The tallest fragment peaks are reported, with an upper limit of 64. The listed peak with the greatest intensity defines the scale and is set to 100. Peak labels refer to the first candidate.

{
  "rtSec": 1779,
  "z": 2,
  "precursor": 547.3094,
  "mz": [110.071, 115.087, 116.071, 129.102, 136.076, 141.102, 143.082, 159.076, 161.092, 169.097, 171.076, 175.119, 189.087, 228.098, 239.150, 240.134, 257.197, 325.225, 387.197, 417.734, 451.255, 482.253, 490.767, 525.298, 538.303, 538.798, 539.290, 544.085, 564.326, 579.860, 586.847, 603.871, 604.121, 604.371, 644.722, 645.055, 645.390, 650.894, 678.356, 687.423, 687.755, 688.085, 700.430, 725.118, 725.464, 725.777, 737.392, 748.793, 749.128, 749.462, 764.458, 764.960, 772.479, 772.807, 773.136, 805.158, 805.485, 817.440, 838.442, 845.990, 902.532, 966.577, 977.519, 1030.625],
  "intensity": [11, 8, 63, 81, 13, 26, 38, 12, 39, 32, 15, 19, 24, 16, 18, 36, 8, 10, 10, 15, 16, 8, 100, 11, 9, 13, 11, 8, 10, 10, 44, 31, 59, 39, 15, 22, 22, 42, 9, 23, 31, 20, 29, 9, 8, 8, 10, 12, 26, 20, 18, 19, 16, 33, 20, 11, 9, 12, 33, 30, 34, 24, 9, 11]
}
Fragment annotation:
737.392	y6
838.442	y7 +T
678.356	b6
417.734	b7 2+ +R
977.519	y8-NH3
239.150	b2-NH3
817.440	b7-NH3
538.303	precursor-H2O 2+
538.798	precursor-NH3 2+
136.076	Imm-Y
Ranked matches:
* VRTGTYRQL: 0.90
PTMs: none
Calculated monoisotopic mass: 1092.6040 Da
Neutral mass: 1092.604 Da
Residues whose order the peaks leave open: V1-R2, G4-Y6, Q8-L9

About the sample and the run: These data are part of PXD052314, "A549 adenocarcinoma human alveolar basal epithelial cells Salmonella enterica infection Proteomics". The study covers Escherichia coli and Homo sapiens. Experimental condition: strain: A549; material: cells. Protease treatment was omitted before the peptides were measured. The spectra come from Orbitrap Exploris 480, and fragmentation was by HCD.